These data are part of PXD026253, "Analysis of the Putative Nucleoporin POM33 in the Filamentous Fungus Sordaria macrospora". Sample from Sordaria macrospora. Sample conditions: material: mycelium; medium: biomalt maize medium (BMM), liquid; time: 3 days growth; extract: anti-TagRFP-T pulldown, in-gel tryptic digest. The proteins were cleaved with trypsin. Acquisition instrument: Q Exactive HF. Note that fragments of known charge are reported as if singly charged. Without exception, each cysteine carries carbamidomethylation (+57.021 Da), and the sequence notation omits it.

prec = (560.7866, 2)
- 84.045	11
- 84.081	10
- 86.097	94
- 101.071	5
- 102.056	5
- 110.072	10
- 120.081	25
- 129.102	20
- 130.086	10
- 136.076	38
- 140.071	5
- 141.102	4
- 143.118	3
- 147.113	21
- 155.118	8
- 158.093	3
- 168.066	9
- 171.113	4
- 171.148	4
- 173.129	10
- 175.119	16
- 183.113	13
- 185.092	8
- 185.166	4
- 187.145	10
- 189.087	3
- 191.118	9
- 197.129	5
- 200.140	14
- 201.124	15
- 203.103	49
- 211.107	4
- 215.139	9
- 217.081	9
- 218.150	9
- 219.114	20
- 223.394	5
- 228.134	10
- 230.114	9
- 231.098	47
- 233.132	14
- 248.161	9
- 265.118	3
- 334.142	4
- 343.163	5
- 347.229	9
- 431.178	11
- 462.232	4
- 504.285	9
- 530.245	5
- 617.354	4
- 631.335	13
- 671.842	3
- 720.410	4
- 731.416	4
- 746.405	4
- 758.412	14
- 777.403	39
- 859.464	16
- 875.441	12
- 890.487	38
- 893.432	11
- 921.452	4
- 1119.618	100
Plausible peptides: {"TELSDDLVTK": "likely"}
Identified fragments: 84.05 immonium E-H2O, 84.08 immonium K-NH3, 86.10 immonium L/I, 102.06 immonium E, 129.10 y1-H2O, 130.09 y1-NH3, 147.11 y1, 203.10 a2, 231.10 b2, 248.16 y2, 347.23 y3, 431.18 LSDD internal, 777.40 y7, 890.49 y8